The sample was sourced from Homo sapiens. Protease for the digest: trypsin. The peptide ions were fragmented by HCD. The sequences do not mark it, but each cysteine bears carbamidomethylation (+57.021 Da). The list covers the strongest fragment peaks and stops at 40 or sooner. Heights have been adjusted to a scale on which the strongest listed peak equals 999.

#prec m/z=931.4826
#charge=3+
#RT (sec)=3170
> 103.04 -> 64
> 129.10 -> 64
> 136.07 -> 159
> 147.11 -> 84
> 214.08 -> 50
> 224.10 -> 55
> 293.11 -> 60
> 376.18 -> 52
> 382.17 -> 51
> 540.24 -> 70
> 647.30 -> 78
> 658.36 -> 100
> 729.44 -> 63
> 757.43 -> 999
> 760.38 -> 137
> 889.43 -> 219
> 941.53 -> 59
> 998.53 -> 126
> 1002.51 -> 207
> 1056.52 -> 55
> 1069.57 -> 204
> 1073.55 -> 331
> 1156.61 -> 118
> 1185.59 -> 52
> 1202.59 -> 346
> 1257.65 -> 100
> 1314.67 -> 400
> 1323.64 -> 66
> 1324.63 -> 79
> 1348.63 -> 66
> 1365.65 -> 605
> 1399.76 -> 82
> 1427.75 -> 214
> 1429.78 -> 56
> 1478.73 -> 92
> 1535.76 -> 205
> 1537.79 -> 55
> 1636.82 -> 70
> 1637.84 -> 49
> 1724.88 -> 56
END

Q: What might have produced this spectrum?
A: (ac)-GLFRAAVPSGASTGIYEALELRDNDK - 99%

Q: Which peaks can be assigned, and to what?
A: 129.10 (y1-H2O), 136.07 (immonium Y), 147.11 (y1), 293.11 (internal-YE), 376.18 (y3), 647.30 (y5), 658.36 (b6), 757.43 (b7), 760.38 (y6), 889.43 (y7), 998.53 (b10), 1002.51 (y8), 1056.52 (y9-NH3), 1069.57 (b11), 1073.55 (y9), 1156.61 (b12), 1202.59 (y10), 1257.65 (b13), 1314.67 (b14), 1323.64 (b25^2+), 1348.63 (y11-NH3), 1365.65 (y11), 1399.76 (a15), 1427.75 (b15), 1478.73 (y12), 1535.76 (y13), 1636.82 (y14)

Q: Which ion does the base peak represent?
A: The peak at m/z 757.43 belongs to b7, i.e. the first 7 residues (GLFRAAV), charge 1+.